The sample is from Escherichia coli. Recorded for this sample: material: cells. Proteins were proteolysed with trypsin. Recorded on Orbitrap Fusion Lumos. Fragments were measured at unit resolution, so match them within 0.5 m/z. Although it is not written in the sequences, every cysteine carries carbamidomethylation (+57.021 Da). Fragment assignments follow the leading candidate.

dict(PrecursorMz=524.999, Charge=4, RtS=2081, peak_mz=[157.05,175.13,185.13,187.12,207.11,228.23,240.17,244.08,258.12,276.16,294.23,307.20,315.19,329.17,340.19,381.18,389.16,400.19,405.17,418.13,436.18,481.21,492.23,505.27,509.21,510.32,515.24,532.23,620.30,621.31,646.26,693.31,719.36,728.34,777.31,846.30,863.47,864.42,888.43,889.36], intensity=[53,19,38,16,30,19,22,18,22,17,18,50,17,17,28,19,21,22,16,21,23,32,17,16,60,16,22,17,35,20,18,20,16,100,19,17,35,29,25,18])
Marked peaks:
* 258.12 = y2-H2O
* 276.16 = y2
* 389.16 = y3
* 481.21 = a4
* 509.21 = b4
* 510.32 = b4 iso1
* 532.23 = b10-H2O²⁺
* 693.31 = b6
* 728.34 = y7
* 888.43 = y8
* 889.36 = y8 iso1
Best match: KCYGPSATSEKCPGNALEK (prob. 90%)
Modifications: only the fixed ones
Backbone bonds with an ion: 6 of 18
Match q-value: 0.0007
Observed mass: 2095.967 Da